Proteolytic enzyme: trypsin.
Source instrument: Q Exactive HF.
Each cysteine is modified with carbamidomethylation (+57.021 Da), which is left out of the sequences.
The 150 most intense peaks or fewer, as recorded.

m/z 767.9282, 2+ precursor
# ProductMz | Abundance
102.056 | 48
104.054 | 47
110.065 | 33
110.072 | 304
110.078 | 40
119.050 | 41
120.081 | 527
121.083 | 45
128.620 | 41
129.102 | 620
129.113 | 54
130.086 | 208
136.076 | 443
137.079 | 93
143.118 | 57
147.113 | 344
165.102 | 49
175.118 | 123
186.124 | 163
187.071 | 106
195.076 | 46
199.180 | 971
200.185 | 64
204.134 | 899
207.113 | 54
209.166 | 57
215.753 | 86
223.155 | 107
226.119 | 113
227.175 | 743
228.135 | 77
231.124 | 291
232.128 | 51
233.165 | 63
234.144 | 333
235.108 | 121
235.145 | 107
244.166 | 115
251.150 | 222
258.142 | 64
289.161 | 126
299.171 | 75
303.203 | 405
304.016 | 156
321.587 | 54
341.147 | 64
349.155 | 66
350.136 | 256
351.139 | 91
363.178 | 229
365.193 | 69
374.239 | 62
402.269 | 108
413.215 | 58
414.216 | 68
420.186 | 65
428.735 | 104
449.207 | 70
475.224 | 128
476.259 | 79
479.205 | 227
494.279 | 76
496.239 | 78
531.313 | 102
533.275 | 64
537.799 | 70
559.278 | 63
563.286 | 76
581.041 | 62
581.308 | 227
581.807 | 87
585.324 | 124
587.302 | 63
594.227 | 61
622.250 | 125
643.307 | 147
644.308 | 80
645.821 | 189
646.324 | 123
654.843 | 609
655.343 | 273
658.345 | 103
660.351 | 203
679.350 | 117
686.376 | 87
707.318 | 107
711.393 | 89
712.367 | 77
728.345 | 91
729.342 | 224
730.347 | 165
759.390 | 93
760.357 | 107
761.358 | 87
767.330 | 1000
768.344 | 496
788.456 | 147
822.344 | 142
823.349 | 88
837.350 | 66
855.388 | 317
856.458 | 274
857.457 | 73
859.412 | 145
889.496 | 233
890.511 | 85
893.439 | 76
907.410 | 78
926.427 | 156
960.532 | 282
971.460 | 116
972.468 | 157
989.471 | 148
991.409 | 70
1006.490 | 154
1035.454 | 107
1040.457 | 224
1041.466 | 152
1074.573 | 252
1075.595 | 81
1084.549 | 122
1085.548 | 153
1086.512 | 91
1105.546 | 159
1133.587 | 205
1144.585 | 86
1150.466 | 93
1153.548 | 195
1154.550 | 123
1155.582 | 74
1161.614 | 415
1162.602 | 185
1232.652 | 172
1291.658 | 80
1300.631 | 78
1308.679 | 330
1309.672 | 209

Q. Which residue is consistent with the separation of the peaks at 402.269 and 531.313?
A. Observed 129.044, residue mass 129.043, matched to glutamate (E).

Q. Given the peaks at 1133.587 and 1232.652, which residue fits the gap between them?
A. Between the peaks lies a gap of 99.065, matching valine (V), for which the residue mass is 99.068.

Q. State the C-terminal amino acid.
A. K = lysine.

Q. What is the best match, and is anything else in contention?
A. LLFSNATKEEVVGK
Match confidence: 99%

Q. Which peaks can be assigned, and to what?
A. 199.18 -> a2, 204.13 -> y2, 227.18 -> b2, 129.10 -> y1-H2O, 654.84 -> y12++, 120.08 -> Imm-F, 1161.61 -> y11, 303.20 -> y3, 147.11 -> y1, 1308.68 -> y12, 960.53 -> y9, 655.34 -> y12++ iso1, 1074.57 -> y10, 889.50 -> y8, 581.31 -> y11++, 1309.67 -> y12 iso1, 130.09 -> y1-NH3, 1133.59 -> b10, 660.35 -> y6, 1232.65 -> b11, 186.12 -> y2-H2O, 788.46 -> y7, 235.11 -> int. FS, 402.27 -> y4, 531.31 -> y5, 711.39 -> y13++, 581.81 -> y11++ iso1, 1144.59 -> y11-NH3, 1291.66 -> y12-NH3, 537.80 -> y10++, 420.19 -> int. FSNA, 200.19 -> a2 iso1, 374.24 -> b3, 209.17 -> b2-H2O, 207.11 -> int. FS-CO, 102.06 -> Imm-E, 121.08 -> Imm-F iso1